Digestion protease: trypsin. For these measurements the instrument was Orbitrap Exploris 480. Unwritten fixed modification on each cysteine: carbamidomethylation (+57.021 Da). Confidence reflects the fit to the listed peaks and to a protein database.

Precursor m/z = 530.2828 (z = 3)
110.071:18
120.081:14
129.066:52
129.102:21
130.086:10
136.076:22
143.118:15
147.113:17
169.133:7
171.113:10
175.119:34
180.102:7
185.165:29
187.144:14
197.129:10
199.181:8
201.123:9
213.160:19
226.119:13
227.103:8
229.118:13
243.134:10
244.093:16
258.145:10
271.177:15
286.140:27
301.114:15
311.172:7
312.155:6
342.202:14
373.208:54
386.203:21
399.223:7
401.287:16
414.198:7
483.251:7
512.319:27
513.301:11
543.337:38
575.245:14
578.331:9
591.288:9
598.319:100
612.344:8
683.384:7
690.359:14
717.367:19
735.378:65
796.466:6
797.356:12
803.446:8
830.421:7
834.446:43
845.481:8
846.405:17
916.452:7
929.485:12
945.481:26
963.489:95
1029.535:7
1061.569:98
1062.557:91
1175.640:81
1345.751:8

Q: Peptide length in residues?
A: It has 15 residues.

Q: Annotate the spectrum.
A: 598.319 y5; 963.489 y8; 1062.557 y9; 1175.640 y10; 735.378 y6; 373.208 y3; 129.066 b2; 834.446 y7; 185.165 int. IV-CO; 286.140 int. DGI; 945.481 y8-H2O; 386.203 a5; 129.102 y1-H2O; 717.367 y6-H2O; 213.160 int. IV; 110.071 immonium H; 147.113 y1; 244.093 b3; 143.118 int. GI-CO; 301.114 b4; 342.202 int. IVE; 226.119 int. PQ; 229.118 int. VE; 171.113 int. GI; 258.145 y2-H2O; 130.086 y1-NH3; 201.123 int. VE-CO; 227.103 int. PE; 1345.751 y12; 399.223 int. DGII; 414.198 b5; 483.251 y4-H2O

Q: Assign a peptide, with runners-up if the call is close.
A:
  GADGIIVEVHPQPEK | almost certain

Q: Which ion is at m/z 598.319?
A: The signal at m/z 598.319 corresponds to y5, namely the last 5 residues (PQPEK), charge 1+.